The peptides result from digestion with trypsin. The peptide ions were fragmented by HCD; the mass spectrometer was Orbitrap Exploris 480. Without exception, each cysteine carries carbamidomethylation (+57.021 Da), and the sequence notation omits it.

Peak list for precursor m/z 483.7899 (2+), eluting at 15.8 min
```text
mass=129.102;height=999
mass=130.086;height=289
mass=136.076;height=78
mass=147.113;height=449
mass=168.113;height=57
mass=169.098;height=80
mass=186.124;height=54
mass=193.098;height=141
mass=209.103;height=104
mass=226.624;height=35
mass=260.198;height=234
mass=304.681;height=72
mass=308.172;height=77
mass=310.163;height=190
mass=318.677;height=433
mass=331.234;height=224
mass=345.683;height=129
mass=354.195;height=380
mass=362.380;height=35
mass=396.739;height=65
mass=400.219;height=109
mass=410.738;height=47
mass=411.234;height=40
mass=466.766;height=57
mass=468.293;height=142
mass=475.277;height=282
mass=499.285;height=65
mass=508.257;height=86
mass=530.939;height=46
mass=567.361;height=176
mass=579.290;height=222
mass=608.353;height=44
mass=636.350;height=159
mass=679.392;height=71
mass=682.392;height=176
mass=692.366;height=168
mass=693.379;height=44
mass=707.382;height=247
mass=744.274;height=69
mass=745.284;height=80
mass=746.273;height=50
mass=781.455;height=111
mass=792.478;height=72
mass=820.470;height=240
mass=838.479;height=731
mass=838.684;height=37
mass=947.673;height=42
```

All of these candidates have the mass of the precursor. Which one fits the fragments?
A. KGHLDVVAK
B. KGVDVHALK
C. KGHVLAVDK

Option B.

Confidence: very high
Assignments:
y1-H2O: 129.102
y1-NH3: 130.086
y1: 147.113
b2-H2O: 168.113
b2-NH3: 169.098
b2: 186.124
internal HA: 209.103
y2: 260.198
internal VHA: 308.172
b6-NH3++: 310.163
b6++: 318.677
y3: 331.234
b7-NH3++: 345.683
b7++: 354.195
b4: 400.219
b8++: 410.738
y8-NH3++: 411.234
y4: 468.293
precursor-NH3++: 475.277
b5: 499.285
y5: 567.361
a6: 608.353
b6: 636.350
a7: 679.392
y6: 682.392
b7: 707.382
y7: 781.455
a8: 792.478
b8: 820.470
y8: 838.479